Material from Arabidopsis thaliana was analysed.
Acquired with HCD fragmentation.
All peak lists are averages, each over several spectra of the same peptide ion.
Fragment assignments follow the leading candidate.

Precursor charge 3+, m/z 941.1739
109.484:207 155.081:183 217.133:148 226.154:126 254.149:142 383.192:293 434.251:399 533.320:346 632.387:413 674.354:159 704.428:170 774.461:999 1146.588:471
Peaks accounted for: b1 at 434.251 | b2 at 533.320 | b3 at 632.387 | b5 at 774.461 | y11-CH4SO at 1146.588 | PG internal at 155.081 | PGV internal at 254.149 | PGVE internal at 383.192
Ranked matches:
- [iTRAQ8plex]-EVVAAPGVELGSVVPFTTM[Oxidation]QGAVSR (toss-up, 60%)
- none of these (toss-up, 40%)